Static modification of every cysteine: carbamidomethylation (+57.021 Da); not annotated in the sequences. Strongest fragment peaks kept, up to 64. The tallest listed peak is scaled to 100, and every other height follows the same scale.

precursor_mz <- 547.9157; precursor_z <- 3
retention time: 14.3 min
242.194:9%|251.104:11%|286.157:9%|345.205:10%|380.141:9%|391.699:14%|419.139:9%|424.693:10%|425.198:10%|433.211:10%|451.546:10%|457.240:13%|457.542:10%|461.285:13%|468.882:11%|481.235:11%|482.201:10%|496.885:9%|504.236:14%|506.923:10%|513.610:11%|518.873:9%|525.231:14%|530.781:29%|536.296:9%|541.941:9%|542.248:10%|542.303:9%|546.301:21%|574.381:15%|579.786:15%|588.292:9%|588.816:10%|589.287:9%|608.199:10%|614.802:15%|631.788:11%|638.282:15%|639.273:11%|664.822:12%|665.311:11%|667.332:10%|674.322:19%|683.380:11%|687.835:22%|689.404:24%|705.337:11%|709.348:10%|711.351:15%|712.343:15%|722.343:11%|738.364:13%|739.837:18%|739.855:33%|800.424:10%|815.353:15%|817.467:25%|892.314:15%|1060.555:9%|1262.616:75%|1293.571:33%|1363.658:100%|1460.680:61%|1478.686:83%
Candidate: YDTSDDQQDITRGK (prob. 0.99)
PTMs: none; Chemical formula: C66H104N20O29; Calculated monoisotopic mass: 1640.7278 Da; Precursor error: -1.5 ppm; Order not shown by the fragments: D6-Q7, T11-K14
Interpreted peaks: 251.104 a2 | 345.205 y6++ | 380.141 b3 | 461.285 y4 | 530.781 y9++ | 542.248 parent-NH3+++ | 574.381 y5 | 579.786 y10-NH3++ | 588.292 y10++ | 689.404 y6 | 739.837 y13++ | 800.424 y7-NH3 | 817.467 y7 | 1060.555 y9 | 1262.616 y11 | 1363.658 y12 | 1460.680 y13-H2O | 1478.686 y13

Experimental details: Taxon: Arabidopsis thaliana. Conditions of this sample: material: seedlings; time: 10 days; extract: anti-GFP immunoprecipitation. The protein sample was treated with trypsin for digestion. For these measurements the instrument was timsTOF Pro and fragmentation was done by CID.